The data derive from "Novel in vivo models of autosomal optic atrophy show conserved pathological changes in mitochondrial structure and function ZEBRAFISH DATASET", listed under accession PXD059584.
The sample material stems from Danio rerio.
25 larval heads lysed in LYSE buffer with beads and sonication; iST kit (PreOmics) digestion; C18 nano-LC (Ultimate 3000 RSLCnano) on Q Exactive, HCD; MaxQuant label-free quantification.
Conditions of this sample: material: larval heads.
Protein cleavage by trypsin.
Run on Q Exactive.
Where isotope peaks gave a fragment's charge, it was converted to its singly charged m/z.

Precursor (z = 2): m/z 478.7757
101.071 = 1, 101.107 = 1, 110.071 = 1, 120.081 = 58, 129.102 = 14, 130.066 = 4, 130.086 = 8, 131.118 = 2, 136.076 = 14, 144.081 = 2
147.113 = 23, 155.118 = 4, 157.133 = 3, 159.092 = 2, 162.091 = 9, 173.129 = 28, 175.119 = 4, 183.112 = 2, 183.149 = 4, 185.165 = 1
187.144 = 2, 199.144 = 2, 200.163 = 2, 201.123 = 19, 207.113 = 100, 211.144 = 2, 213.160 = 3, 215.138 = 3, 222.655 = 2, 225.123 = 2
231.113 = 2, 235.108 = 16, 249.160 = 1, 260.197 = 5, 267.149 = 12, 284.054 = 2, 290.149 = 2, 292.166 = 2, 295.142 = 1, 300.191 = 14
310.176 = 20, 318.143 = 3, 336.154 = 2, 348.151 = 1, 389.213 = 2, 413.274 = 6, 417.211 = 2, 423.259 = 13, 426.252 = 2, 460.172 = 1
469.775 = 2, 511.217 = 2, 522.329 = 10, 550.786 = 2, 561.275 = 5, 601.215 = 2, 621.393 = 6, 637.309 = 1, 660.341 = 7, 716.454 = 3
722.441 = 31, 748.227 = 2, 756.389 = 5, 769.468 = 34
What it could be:
1) SFTVVLYK (prob. 99%)
Chemical formula: C47H73N9O12
Intensity explained: 74%
Bond coverage: 6 of 7
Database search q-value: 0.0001
Protein match: Carnitine O-palmitoyltransferase 1, liver isoform (LOC100333227, A0AC58ISI1)
Species: Danio rerio
Assigned peaks:
m/z 101.107: immonium K
m/z 120.081: immonium F
m/z 129.102: y1-H2O+
m/z 130.086: y1-NH3+
m/z 136.076: immonium Y
m/z 147.113: y1+
m/z 173.129: internal-TV-CO
m/z 183.112: internal-TV-H2O
m/z 185.165: internal-VL-CO
m/z 199.144: internal-VV
m/z 201.123: internal-TV
m/z 207.113: a2+
m/z 213.160: internal-VL
m/z 235.108: b2+
m/z 292.166: y2-H2O+
m/z 300.191: internal-TVV
m/z 310.176: y2+
m/z 318.143: b3-H2O+
m/z 336.154: b3+
m/z 413.274: internal-TVVL
m/z 417.211: b4-H2O+
m/z 423.259: y3+
m/z 426.252: y7-H2O++
m/z 469.775: p-H2O++
m/z 522.329: y4+
m/z 621.393: y5+
m/z 722.441: y6+